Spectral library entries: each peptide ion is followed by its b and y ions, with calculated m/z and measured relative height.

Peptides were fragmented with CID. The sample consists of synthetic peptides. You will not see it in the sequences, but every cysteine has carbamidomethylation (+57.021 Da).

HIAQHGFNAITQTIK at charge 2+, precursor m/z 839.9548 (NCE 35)
251.150 12 b2
260.197 2 y2
322.187 8 b3
361.245 9 y3
396.201 2 b7^2+
450.246 20 b4
453.222 3 b8^2+
488.741 12 b9^2+
489.303 14 y4
518.295 2 y9^2+
545.283 13 b10^2+
587.305 37 b5
590.351 49 y5
595.807 9 b11^2+
615.336 27 y11^2+
644.326 11 b6
659.836 20 b12^2+
679.365 10 y12^2+
703.435 16 y6
710.360 54 b13^2+
714.883 79 y13^2+
766.902 42 b14^2+
771.425 53 y14^2+
774.472 22 y7
791.395 25 b7
888.515 22 y8
905.438 14 b8
976.475 17 b9
1035.583 22 y9
1089.559 72 b10
1092.605 100 y10
1190.607 11 b11
1229.664 73 y11
1318.665 16 b12
1357.722 20 y12
1419.713 9 b13
1428.759 99 y13
1532.797 3 b14
1541.844 1 y14

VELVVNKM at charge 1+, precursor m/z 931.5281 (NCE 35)
278.153 6 y2
342.202 74 b3
392.196 43 y3
441.271 100 b4
491.265 52 y4
540.339 54 b5
590.333 21 y5
654.382 38 b6
703.417 69 y6
782.477 59 b7
832.460 6 y7

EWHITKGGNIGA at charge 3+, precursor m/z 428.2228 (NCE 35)
147.076 76 y2
227.098 3 b3^2+
260.160 17 y3
316.129 5 b2
334.164 2 b5^2+
359.198 4 y8^2+
431.225 1 y5
453.188 8 b3
455.233 1 b8^2+
484.270 4 y10^2+
488.246 2 y6
512.254 20 b9^2+
566.272 4 b4
568.796 92 b10^2+
577.309 2 y11^2+
597.307 100 b11^2+
616.341 2 y7
667.320 4 b5
717.389 1 y8
795.415 1 b6
852.436 1 b7
909.458 1 b8
1023.501 1 b9

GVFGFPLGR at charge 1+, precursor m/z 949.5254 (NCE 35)
304.166 2 b3
345.224 4 y3
361.187 16 b4
442.277 100 y4
508.255 29 b5
589.346 37 y5
605.308 16 b6
646.367 62 y6
718.392 28 b7
775.414 16 b8
793.436 44 y7
892.504 8 y8

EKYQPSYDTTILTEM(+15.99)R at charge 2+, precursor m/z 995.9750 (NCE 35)
322.154 2 y2
421.208 3 b3
451.197 2 y3
506.225 1 b8^2+
548.271 1 y9^2+
549.267 9 b4
552.245 7 y4
556.748 1 b9^2+
607.272 1 b10^2+
646.320 1 b5
663.814 1 b11^2+
665.329 15 y5
673.319 1 y11^2+
720.356 1 b12^2+
721.845 5 y12^2+
733.352 1 b6
778.413 7 y6
785.875 2 y13^2+
835.401 1 b14^2+
867.406 5 y14^2+
879.460 4 y7
896.415 3 b7
908.919 1 b15^2+
931.454 17 y15^2+
980.508 20 y8
1011.442 7 b8
1095.535 13 y9
1112.490 1 b9
1213.537 2 b10
1258.598 5 y10
1326.621 8 b11
1345.630 4 y11
1439.705 6 b12
1442.683 100 y12
1540.753 1 b13
1570.742 6 y13
1669.796 5 b14
1733.805 6 y14
1816.831 1 b15

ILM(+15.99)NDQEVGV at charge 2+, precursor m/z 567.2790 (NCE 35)
175.108 25 y2
227.175 2 b2
274.176 13 y3
374.211 11 b3
403.219 27 y4
488.254 8 b4
531.277 34 y5
603.281 29 b5
646.304 2 y6
731.339 40 b6
760.347 18 y7
860.382 44 b7
907.383 3 y8
959.450 100 b8
1016.472 26 b9
1020.467 1 y9

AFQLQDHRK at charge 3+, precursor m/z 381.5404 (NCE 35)
147.113 1 y1
152.111 1 y2^2+
219.113 19 b2
220.640 4 y3^2+
303.214 1 y2
342.183 1 y5^2+
347.171 3 b3
398.725 19 y6^2+
420.704 1 b7^2+
440.273 2 y3
460.255 1 b4
462.754 100 y7^2+
498.754 1 b8^2+
536.288 12 y8^2+
555.300 1 y4
588.314 1 b5
683.358 1 y5
703.341 1 b6
796.442 1 y6

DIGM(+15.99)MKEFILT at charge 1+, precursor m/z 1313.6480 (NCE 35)
433.175 2 b4
493.302 1 y4
564.216 4 b5
622.345 1 y5
692.311 6 b6
750.440 4 y6
821.353 13 b7
881.480 2 y7
968.422 23 b8
1028.516 1 y8
1081.506 68 b9
1085.537 7 y9
1194.590 100 b10
1198.621 18 y10

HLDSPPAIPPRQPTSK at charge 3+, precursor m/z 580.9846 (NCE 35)
183.592 1 b3^2+
227.108 1 b4^2+
234.145 2 y2
251.150 19 b2
324.161 5 b6^2+
335.193 1 y3
359.680 3 b7^2+
366.177 5 b3
407.233 2 y7^2+
416.222 3 b8^2+
432.245 4 y4
453.209 9 b4
455.759 62 y8^2+
464.748 8 b9^2+
512.301 6 y9^2+
513.274 8 b10^2+
550.262 5 b5
591.325 2 b11^2+
596.346 4 y11^2+
644.872 26 y12^2+
647.315 1 b6
655.354 3 b12^2+
688.388 35 y13^2+
716.405 4 y6
718.352 35 b7
745.902 100 y14^2+
754.404 8 b14^2+
797.920 8 b15^2+
802.444 38 y15^2+
813.458 11 y7
831.436 25 b8
910.510 49 y8
928.489 3 b9
1023.595 1 y9
1025.542 1 b10
1094.632 1 y10
1191.684 1 y11

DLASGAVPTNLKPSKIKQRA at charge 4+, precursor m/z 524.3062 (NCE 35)
168.108 1 y4^3+
205.803 1 y5^3+
229.118 81 b2
246.156 1 y2
248.501 1 y6^3+
300.155 47 b3
308.200 2 y5^2+
352.561 1 y9^3+
372.248 1 y6^2+
374.215 1 y3
387.187 31 b4
390.256 1 y10^3+
428.270 2 y11^3+
444.209 7 b5
461.953 4 y12^3+
464.290 9 y8^2+
502.310 9 y4
527.326 3 y14^3+
574.337 1 b17^3+
584.880 3 y10^2+
614.314 8 b7
615.394 5 y5
617.023 100 b18^3+
632.848 4 b13^2+
641.901 5 y11^2+
660.397 3 y19^3+
669.057 10 b19^3+
676.364 1 b14^2+
692.425 9 y12^2+
711.367 1 b8
740.412 1 b15^2+
740.952 38 y13^2+
790.486 2 y14^2+
812.415 1 b9
826.004 1 y15^2+
830.521 1 y7
854.515 1 y16^2+
898.031 1 y17^2+
926.458 1 b10
927.573 1 y8
933.550 1 y18^2+
1055.668 1 y9
1167.637 1 b12
1168.752 1 y10

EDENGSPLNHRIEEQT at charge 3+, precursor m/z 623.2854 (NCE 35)
245.077 6 b2
248.124 4 y2
374.119 4 b3
377.167 4 y3
388.201 1 y6^2+
456.730 2 y7^2+
488.162 6 b4
506.209 2 y4
513.752 4 y8^2+
545.184 8 b5
547.231 3 b10^2+
570.294 5 y9^2+
618.820 1 y10^2+
619.293 1 y5
632.216 2 b6
662.336 32 y11^2+
690.847 88 y12^2+
729.269 7 b7
746.345 7 b13^2+
747.868 73 y13^2+
775.394 1 y6
810.866 42 b14^2+
812.390 69 y14^2+
842.353 1 b8
869.903 7 y15^2+
874.895 100 b15^2+
912.453 1 y7
956.396 1 b9
1026.496 2 y8
1139.580 1 y9

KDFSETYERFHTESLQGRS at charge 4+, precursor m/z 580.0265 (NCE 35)
196.102 1 b3^2+
224.119 1 y4^2+
244.129 4 b2
262.151 1 y2
280.661 4 y5^2+
304.140 1 b5^2+
319.172 25 y3
324.177 3 y6^2+
386.180 2 b9^3+
387.860 1 y10^3+
391.198 3 b3
435.203 2 b10^3+
436.195 2 b7^2+
439.222 11 y8^2+
439.893 6 y11^3+
447.231 62 y4
478.230 4 b4
480.890 10 b11^3+
500.717 6 b8^2+
507.752 2 y9^2+
514.572 34 b12^3+
537.262 18 y13^3+
557.586 68 b13^3+
560.315 46 y5
581.286 1 y10^2+
586.597 15 b14^3+
607.272 12 b5
613.959 6 y15^3+
624.292 10 b15^3+
642.970 28 y16^3+
647.347 100 y6
652.301 11 b10^2+
659.337 9 y11^2+
666.978 25 b16^3+
691.992 69 y17^3+
708.320 8 b6
720.831 72 b11^2+
771.355 5 b12^2+
776.390 26 y7
805.390 27 y13^2+
835.876 14 b13^2+
855.913 7 y14^2+
871.383 7 b7
877.437 13 y8
879.392 16 b14^2+
920.435 7 y15^2+
935.934 10 b15^2+
963.951 19 y16^2+
999.963 1 b16^2+
1000.426 1 b8
1014.496 1 y9
1028.474 2 b17^2+
1037.485 1 y17^2+
1156.527 1 b9
1161.565 1 y10
1303.595 1 b10

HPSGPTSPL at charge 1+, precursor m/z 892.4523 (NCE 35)
316.187 6 y3
322.151 1 b3
379.172 1 b4
417.234 1 y4
476.225 1 b5
514.287 16 y5
571.309 71 y6
577.273 2 b6
658.341 100 y7
664.305 29 b7
755.393 97 y8
761.358 3 b8